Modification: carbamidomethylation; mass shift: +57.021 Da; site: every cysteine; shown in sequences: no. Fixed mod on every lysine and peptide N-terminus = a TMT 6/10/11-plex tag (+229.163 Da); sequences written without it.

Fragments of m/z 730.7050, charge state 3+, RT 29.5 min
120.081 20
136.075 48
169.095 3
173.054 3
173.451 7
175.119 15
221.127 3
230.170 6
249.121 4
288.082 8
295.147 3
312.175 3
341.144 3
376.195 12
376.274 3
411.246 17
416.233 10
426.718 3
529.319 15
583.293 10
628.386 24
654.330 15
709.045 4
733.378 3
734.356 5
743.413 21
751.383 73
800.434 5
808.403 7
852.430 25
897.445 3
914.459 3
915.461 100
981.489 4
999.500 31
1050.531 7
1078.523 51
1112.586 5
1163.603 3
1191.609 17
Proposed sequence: ADLVDGDYLFTPAGDVHR
P(correct): 99%
Close rivals: none close
Mods: only the fixed ones
Molecular formula: C95[13C]4H149N24[15N]O31
Monoisotopic mass: 2189.0956 Da
Precursor error: -1.1 ppm
Intensity explained: 96%
Bond coverage: 15 of 17
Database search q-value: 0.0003
Observed mass: 2189.093 Da
Residues the ladder does not order: A1-D2, G14-D15
Ion assignments:
175.119  y1
312.175  y2
411.246  y3
583.293  y5
654.330  y6
751.383  y7
376.195  y7^2
852.430  y8
426.718  y8^2
999.500  y9
1112.586  y10
416.233  b2
529.319  b3
628.386  b4
743.413  b5
800.434  b6
915.461  b7
1078.523  b8
1191.609  b9
295.147  y2-17
733.378  y7-18
734.356  y7-17
981.489  y9-18
897.445  b7-18
1050.531  a8
169.095  int(PA)
173.054  int(DG)
221.127  int(FT-28)
249.121  int(FT)
288.082  int(DGD)
341.144  int(PAGD)
120.081  imm(F)
136.075  imm(Y)
230.170  cleaved tag

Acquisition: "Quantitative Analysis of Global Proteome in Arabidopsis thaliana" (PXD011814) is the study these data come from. Organism: Arabidopsis thaliana. Experimental condition: material: seedling. Enzyme: trypsin. The instrument was Q Exactive, and the fragmentation method was HCD.